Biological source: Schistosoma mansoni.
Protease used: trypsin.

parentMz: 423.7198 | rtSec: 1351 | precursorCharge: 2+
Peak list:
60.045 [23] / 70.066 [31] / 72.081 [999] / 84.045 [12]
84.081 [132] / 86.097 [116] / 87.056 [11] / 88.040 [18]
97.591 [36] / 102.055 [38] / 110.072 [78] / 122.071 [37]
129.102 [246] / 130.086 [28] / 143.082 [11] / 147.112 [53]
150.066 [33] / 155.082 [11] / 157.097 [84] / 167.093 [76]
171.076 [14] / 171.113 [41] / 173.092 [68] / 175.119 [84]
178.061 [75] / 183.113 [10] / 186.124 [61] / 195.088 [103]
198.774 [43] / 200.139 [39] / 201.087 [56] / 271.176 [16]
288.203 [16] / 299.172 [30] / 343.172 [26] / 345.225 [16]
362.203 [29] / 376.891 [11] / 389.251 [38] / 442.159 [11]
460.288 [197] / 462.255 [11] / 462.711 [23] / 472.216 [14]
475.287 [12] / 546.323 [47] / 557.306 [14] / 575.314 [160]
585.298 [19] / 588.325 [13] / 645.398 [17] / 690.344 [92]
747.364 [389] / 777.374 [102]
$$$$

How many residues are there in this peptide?
8 amino acid residues.

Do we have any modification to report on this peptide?
None.

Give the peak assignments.
72.081 [imm. V] | 86.097 [imm. L/I] | 88.040 [imm. D] | 129.102 [a2+] | 155.082 [int(AT-H2O)] | 157.097 [b2+] | 173.092 [int(AT)] | 175.119 [y1+] | 271.176 [y2-NH3+] | 288.203 [y2+] | 389.251 [y3+] | 460.288 [y4+] | 557.306 [y5-H2O+] | 575.314 [y5+] | 690.344 [y6+] | 747.364 [y7+]

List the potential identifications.
VGDDATLR
Estimated probability: 99%
Looks chimeric with: AEVAINTK/2 at m/z 423.24, with 147.112 [y1+] | 201.087 [b2+] | 362.203 [y3+] | 475.287 [y4+] | 546.323 [y5+] | 645.398 [y6+]